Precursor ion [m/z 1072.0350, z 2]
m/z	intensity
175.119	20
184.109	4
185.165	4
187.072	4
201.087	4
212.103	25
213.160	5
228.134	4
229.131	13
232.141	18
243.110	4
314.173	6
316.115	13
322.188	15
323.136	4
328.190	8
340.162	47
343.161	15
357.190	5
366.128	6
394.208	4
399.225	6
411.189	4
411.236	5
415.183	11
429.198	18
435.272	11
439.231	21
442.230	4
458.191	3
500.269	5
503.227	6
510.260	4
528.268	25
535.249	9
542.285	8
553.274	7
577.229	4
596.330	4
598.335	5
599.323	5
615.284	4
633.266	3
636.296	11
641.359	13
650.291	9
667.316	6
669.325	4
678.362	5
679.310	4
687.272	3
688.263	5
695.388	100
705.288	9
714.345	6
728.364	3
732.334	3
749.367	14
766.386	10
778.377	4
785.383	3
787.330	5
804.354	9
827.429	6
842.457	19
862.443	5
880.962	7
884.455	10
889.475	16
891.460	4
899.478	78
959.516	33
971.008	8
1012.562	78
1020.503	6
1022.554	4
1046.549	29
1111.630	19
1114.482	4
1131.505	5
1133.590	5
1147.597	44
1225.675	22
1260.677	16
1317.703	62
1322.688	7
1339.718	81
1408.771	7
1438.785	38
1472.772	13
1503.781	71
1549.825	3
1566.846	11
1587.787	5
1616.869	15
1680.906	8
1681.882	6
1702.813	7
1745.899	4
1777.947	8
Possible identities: {"SDYPNQVNNVLGFPYLFR": "99%"}
Modified residues: none
Monoisotopic mass: 2142.0534 Da
Mass error: +0.9 ppm
Explained intensity: 53%
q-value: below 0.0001
Taxon: Paracoccus denitrificans
Measured neutral mass: 2142.055 Da
Residues whose order the peaks leave open: S1-D2, P4-N5
Fragment ions: y1+ (175.12); int(PN-CO) (184.11); int(VL-CO) (185.17); int(PN) (212.10); int(VL) (213.16); int(QV) (228.13); int(NQ) (243.11); y2+ (322.19); int(PNQ) (340.16); b3+ (366.13); y3+ (435.27); int(PNQV) (439.23); int(YPNQ) (503.23); int(PNQVN) (553.27); b5+ (577.23); y4+ (598.34); int(PNQVNN) (667.32); y5-NH3+ (678.36); b6-H2O+ (687.27); b6-NH3+ (688.26); y5+ (695.39); b6+ (705.29); b7-NH3+ (787.33); b7+ (804.35); y6+ (842.46); y15-NH3++ (880.96); y15++ (889.48); y7+ (899.48); y16++ (971.01); y8+ (1012.56); y9+ (1111.63); b10-NH3+ (1114.48); b10+ (1131.51); y10+ (1225.68); y11-NH3+ (1322.69); y11+ (1339.72); y12+ (1438.79); y13-NH3+ (1549.83); y13+ (1566.85); y15+ (1777.95)
Likely co-fragmented peptide: VDQVDDPELLELVEM(ox)EVR, 2+, precursor 1072.52. Ions: b3+ (343.16); b4+ (442.23); y5+ (679.31); y6+ (778.38); y7+ (891.46); y8+ (1020.50); y9+ (1133.59); y12+ (1472.77); y13+ (1587.79); y14+ (1702.81)

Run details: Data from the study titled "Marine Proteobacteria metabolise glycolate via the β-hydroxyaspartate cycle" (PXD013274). The sample was taken from Paracoccus denitrificans PD1222. Experimental condition: strain: PD1222; material: cells; time: mid-exponential phase; extract: SDS lysate, tryptic peptides (SP3). Enzyme: trypsin. Recorded on Q Exactive.